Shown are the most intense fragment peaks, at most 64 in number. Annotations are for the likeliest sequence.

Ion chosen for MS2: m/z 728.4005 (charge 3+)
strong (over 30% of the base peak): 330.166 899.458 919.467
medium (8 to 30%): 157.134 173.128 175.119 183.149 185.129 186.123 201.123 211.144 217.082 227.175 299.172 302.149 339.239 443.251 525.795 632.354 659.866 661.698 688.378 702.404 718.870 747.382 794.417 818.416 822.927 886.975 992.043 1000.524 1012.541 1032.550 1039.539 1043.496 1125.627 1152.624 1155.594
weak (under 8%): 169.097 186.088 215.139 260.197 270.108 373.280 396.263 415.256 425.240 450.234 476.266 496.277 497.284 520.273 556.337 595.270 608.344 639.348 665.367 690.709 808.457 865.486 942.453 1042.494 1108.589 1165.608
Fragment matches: 260.20 (y2 +LK), 373.28 (y3 +L), 702.40 (y6 +DVD), 525.80 (y8 2+ +YK[Carbamidomethyl]), 1165.61 (y9 +D), 688.38 (y11 2+ +PI), 822.93 (y14 2+ +PGD), 886.98 (y15 2+ +K), 992.04 (y17 2+ +PI), 661.70 (y17 3+), 690.71 (y18 3+ +S), 201.12 (b2 +LS), 808.46 (b8), 173.13 (a2)
Candidate: LSPIKPGDPIDYK[Carbamidomethyl]DVDLLK (30%) or LSPIKPGDPID[Carbamidomethyl]YKDVDLLK (25%) or LSPIKPGD[Carbamidomethyl]PIDYKDVDLLK (10%) or LSPIK[Carbamidomethyl]PGDPIDYKDVDLLK (5%)
The peaks do not settle the modification site.

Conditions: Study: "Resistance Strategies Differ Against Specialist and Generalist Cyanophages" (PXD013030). Experimental condition: organism: Synechococcus; treatment: cyanophage infection. The proteins had been digested by trypsin. Instrument: Q Exactive, HCD.